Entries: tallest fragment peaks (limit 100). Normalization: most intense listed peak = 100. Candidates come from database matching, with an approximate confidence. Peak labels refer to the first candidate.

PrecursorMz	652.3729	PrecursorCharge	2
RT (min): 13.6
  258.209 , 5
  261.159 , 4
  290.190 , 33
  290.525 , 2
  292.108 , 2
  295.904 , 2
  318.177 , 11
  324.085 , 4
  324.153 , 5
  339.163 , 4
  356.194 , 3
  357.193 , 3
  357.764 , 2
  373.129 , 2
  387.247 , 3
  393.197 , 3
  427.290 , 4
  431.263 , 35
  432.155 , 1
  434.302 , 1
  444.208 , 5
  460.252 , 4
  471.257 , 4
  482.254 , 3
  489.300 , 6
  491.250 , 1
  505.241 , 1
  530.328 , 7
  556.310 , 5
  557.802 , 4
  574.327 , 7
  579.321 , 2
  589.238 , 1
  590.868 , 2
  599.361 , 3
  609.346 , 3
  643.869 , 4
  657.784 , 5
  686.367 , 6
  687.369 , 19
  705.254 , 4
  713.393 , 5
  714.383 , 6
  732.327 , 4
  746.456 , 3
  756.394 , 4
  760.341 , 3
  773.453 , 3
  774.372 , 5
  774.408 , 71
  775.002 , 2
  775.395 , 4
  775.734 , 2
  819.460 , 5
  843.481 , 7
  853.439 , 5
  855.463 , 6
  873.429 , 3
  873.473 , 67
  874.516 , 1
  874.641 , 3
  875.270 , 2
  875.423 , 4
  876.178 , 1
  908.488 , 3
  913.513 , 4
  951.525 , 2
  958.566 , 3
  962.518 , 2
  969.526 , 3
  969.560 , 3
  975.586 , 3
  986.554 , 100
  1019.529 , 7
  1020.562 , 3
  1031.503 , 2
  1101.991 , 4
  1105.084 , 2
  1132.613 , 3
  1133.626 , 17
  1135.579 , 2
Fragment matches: y4 460.252, y6 +NL 687.369, y7 +S 774.408, y8 +V 873.473, y9 +L 986.554, y10 +F 1133.626, b2 +(cam)-IF 318.177, b3 +L 431.263, b4 +V 530.328, y3-NH3 356.194, y5-NH3 556.310, y7-H2O 756.394, y8-H2O 855.463, y9-NH3 969.526, b5-H2O 599.361, b6-H2O 713.393, b6-NH3 714.383, b8-H2O 913.513, a2 290.190, p-NH3++ 643.869, int FL 261.159
Sequence: (cam)-IFLVSNLSPTR
Est. probability: 0.85
Modified residues: carbamidomethylation on the N-terminus | Calculated mass: 1302.7296 Da | Share of listed intensity explained: 68% | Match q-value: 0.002 | Neutral mass: 1302.731 Da | Residues whose order the peaks leave open: N6-L7, S8-R11

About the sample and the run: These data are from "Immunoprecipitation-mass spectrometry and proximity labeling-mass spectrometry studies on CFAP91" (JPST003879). The sample was taken from Mus musculus. The digest was prepared with trypsin.